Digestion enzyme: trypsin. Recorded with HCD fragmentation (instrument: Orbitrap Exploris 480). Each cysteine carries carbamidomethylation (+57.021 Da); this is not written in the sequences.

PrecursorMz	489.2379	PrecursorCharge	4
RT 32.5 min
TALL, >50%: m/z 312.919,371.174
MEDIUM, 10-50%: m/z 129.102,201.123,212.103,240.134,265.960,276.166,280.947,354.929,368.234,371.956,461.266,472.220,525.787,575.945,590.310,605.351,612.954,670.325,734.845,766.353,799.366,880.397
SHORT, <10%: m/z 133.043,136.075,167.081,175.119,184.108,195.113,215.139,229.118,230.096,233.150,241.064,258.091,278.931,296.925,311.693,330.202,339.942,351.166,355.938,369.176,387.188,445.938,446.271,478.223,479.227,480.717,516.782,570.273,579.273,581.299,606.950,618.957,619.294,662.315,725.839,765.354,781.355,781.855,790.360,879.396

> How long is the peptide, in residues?
16 residues in total.

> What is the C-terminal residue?
Proline (P)

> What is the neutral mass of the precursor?
1952.922 Da. Working: subtract the proton mass 1.00728 from the m/z, then multiply by 4.

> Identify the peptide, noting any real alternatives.
VEKEECEEGEIPRPRP, 99%

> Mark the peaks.
y5^2+ = 311.69, y6^2+ = 368.23, y8^2+ = 461.27, y9^2+ = 525.79, y10^2+ = 590.31, y11^2+ = 670.33, y12^2+ = 734.85, y13^2+ = 799.37, y14^3+ = 575.95, y15^3+ = 618.96, b2 = 229.12, y5-NH3 = 605.35, y9-H2O^2+ = 516.78, y10-H2O^2+ = 581.30, y12-H2O^2+ = 725.84, y13-H2O^2+ = 790.36, a2 = 201.12, internal EKE-H2O = 369.18, internal EKE = 387.19, immonium C(cam) = 133.04, y15^3+ iso1 = 619.29

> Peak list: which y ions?
y5, y6, y8, y9, y10, y11, y12, y13, y14 and y15.